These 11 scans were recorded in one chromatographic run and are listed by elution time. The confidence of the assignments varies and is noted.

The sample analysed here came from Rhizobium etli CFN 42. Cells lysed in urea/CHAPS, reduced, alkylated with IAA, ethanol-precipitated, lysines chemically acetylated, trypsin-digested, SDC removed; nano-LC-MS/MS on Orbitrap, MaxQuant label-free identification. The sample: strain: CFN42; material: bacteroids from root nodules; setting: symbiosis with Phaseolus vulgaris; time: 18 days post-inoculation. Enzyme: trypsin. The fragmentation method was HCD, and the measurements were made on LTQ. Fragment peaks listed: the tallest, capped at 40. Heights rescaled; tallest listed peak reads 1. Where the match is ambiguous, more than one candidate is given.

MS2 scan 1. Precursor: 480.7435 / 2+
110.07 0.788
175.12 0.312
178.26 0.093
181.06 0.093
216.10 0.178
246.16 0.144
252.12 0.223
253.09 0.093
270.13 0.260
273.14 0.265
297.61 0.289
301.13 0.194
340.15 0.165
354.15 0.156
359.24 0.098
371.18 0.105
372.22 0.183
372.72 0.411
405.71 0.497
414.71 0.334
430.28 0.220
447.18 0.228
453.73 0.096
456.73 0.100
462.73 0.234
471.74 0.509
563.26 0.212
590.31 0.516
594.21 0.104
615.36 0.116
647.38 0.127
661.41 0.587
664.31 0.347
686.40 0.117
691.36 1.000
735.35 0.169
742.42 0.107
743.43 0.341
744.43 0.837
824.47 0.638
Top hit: unidentified

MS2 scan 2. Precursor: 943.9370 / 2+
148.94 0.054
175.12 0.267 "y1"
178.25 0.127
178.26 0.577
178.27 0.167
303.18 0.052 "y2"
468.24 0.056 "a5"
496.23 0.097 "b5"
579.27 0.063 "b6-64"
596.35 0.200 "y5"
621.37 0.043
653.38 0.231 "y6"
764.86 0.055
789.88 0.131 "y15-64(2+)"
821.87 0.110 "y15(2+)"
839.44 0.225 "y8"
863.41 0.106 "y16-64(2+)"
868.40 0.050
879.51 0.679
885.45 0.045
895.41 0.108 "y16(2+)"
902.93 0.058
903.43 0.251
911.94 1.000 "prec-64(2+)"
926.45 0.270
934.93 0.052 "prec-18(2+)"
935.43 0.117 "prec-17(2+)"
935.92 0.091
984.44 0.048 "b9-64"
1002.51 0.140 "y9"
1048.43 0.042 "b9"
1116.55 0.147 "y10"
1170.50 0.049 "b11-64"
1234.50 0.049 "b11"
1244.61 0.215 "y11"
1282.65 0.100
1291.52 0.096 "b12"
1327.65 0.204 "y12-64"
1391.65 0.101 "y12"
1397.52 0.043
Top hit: PFGGHM[+15.9949]QNYGEGPPVQR (99%)
Error: +3.4 ppm

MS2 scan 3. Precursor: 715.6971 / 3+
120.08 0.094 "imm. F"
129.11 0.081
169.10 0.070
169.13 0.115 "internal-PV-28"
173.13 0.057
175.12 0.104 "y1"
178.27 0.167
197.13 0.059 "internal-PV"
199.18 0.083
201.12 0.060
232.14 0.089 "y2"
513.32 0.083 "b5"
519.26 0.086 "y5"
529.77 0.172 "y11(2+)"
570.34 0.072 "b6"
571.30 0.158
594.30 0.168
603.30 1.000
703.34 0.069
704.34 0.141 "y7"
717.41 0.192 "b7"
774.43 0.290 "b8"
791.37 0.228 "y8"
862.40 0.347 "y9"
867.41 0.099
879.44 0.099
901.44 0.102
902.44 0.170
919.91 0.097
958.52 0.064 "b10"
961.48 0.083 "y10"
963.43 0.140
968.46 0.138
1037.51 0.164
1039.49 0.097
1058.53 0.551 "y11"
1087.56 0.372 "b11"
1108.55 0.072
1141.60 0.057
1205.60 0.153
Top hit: RVSAVGFGPSQ[+0.9840]PVASNASEAGR (99%)
Error: +3.9 ppm

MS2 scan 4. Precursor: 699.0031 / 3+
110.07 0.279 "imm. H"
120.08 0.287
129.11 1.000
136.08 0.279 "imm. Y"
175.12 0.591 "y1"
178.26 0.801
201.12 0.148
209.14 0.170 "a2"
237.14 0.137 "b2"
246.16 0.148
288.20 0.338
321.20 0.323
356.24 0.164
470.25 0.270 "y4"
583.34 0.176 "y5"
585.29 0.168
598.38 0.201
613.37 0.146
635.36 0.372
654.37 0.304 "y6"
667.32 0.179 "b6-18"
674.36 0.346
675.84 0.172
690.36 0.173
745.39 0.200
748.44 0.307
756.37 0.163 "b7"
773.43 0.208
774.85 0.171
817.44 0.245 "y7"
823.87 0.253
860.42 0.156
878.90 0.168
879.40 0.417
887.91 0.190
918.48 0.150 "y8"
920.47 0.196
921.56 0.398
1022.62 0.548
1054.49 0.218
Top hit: HVGDYLAGM[+15.9949]TDTYAISAHR at M+1 (90%)

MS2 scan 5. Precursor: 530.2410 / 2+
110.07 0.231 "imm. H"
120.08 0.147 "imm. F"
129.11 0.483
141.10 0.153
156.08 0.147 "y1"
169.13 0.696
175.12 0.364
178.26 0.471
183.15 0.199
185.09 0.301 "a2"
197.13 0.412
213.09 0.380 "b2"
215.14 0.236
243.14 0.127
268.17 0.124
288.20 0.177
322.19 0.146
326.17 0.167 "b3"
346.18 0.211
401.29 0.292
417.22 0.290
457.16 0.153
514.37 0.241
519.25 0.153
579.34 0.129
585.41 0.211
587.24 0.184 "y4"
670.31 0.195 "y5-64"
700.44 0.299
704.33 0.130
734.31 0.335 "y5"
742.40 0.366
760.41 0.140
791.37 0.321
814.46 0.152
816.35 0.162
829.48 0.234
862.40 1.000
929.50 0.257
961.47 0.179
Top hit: DPIFFM[+15.9949]HH (55%) / other (45%)

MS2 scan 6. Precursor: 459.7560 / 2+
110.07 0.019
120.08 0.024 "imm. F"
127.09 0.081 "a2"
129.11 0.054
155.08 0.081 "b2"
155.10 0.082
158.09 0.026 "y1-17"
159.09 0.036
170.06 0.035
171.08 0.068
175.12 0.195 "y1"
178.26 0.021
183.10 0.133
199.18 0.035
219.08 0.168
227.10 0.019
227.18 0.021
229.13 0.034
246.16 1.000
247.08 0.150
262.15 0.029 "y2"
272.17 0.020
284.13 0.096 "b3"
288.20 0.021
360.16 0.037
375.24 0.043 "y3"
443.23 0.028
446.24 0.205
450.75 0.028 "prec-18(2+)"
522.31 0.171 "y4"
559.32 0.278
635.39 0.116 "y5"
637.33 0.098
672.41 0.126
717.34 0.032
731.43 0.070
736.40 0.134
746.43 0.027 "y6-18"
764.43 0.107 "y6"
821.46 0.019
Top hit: GPQ[+0.9840]IFLSR (99%)
Error: +0.4 ppm

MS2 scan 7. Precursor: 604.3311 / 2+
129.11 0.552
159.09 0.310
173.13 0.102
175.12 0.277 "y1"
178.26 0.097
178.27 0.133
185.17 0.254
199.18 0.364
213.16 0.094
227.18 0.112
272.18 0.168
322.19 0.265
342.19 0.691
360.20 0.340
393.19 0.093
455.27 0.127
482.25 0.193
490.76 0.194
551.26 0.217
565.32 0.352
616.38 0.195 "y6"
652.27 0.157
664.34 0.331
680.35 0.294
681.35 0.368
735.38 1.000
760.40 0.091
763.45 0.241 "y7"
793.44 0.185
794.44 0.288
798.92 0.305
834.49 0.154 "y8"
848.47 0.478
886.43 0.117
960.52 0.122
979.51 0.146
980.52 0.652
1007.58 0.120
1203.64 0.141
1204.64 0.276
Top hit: EATAAFGVTLAR at M+1 (70%) / other (30%)

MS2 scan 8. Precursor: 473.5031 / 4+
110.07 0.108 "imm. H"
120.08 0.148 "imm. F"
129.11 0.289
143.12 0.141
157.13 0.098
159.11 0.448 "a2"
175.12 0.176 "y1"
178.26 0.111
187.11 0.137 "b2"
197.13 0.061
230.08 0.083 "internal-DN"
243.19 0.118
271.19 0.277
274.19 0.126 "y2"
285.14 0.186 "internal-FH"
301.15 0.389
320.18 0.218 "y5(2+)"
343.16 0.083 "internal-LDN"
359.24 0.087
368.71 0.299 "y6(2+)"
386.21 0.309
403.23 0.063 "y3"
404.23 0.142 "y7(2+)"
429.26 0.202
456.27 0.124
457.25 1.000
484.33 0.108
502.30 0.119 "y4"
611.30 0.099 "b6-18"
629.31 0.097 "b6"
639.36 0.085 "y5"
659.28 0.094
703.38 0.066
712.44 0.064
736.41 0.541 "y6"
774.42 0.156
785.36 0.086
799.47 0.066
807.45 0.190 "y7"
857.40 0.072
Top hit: SVFHSALDNIAPHVEVR (99%)
Error: +4.5 ppm

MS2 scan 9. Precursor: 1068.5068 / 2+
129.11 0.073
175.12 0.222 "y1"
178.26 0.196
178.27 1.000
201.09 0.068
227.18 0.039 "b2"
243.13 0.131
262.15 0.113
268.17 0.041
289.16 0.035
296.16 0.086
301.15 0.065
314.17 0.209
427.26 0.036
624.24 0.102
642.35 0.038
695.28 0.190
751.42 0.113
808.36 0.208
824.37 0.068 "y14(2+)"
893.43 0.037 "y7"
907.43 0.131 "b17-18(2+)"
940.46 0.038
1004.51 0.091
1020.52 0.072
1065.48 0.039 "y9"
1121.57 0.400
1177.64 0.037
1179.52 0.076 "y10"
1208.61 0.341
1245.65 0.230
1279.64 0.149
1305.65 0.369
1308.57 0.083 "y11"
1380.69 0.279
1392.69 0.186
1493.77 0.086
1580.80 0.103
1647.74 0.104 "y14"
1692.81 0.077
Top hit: LLSSSPELENGDFASFHER at M+1 (90%)

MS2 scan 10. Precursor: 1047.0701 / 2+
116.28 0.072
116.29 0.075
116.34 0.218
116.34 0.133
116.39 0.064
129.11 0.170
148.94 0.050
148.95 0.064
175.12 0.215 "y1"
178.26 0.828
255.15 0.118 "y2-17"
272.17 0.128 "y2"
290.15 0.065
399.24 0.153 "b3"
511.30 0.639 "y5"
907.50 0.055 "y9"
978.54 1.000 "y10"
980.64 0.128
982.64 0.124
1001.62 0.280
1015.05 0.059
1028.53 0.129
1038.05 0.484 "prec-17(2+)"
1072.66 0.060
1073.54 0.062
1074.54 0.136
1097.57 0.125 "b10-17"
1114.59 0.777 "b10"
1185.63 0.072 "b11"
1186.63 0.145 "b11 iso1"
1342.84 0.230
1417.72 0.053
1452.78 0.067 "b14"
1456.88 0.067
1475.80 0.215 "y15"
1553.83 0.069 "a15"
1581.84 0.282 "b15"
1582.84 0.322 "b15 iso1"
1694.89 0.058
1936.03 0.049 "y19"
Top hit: RIEAFPVVSDAPVAEPAAPR at M+1 (90%)

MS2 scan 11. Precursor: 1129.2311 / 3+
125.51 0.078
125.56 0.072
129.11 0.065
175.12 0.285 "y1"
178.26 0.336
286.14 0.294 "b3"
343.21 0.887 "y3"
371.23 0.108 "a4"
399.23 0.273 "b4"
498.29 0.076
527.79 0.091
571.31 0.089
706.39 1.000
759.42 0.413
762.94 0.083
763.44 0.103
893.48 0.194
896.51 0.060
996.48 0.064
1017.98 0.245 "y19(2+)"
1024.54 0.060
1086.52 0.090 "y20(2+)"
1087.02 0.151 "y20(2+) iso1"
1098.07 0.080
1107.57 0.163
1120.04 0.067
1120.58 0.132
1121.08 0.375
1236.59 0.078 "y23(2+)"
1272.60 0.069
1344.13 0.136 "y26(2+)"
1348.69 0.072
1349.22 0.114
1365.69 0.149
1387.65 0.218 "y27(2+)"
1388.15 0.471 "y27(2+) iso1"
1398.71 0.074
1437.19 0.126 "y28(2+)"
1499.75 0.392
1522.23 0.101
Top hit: IDGLLVSGSASNVHPSLYGAEATDRDGPFDPAR at M+1 (90%)